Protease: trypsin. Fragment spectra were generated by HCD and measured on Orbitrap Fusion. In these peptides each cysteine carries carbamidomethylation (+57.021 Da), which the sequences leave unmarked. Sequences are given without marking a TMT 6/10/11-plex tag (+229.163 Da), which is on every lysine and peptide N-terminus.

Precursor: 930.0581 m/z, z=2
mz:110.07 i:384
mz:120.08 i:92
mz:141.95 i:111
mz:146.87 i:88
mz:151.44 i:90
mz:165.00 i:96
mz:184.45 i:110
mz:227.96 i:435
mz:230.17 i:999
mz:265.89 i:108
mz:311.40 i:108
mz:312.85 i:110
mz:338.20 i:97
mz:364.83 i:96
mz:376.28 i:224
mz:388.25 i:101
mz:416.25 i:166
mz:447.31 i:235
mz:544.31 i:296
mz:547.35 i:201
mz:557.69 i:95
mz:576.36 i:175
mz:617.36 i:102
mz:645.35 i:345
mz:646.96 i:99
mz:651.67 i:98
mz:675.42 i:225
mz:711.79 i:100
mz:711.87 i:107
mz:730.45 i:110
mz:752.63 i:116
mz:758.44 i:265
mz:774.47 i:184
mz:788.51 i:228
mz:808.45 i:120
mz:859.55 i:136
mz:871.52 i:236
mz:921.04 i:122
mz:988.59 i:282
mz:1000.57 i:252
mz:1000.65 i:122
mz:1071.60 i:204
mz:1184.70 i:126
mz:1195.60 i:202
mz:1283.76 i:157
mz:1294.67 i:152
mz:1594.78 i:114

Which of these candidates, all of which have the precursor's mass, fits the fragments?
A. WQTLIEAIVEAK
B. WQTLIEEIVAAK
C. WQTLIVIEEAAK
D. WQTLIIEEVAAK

A fits best. Matched b and y fragment ions: 16 for A, 10 for B, 8 for C and 8 for D.

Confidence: 99%
Peak annotations: 230.17 [intact tag], 376.28 [y1], 388.25 [a1], 416.25 [b1], 447.31 [y2], 544.31 [b2], 576.36 [y3], 617.36 [a3], 645.35 [b3], 675.42 [y4], 730.45 [a4], 758.44 [b4], 788.51 [y5], 859.55 [y6], 871.52 [b5], 921.04 [p-H2O^2], 988.59 [y7], 1000.57 [b6], 1071.60 [b7], 1184.70 [b8], 1283.76 [b9]